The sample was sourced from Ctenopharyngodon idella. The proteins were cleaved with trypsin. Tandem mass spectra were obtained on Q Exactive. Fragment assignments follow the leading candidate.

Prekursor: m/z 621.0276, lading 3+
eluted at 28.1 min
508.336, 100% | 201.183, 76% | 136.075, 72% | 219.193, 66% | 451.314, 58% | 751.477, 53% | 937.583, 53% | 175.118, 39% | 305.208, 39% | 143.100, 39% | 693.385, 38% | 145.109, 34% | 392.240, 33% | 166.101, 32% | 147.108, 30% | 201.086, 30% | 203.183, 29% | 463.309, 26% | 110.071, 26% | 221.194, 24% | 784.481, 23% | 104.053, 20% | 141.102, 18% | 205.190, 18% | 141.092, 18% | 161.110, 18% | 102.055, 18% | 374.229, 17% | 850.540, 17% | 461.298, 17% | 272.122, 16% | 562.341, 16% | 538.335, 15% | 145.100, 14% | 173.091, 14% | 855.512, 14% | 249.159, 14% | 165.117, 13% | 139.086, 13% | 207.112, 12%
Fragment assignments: 102.055 is imm(E) | 104.053 is imm(M) | 136.075 is imm(Y) | 272.122 is internal AEA | 305.208 is tag ion | 451.314 is y1 | 508.336 is y2 | 693.385 is b3 | 784.481 is y4 | 855.512 is y5
Sequences that fit:
  MK(+304.21)EIAEAYLGK(+304.21) 0.99
Modified residues: an iTRAQ 8-plex tag on K2 and an iTRAQ 8-plex tag on K11
Formula: C70[13C]14H141N19[15N]2O23S
Monoisotopic mass: 1860.0640 Da
Precursor mass error: -1.6 ppm
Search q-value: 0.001
Observed mass: 1860.061 Da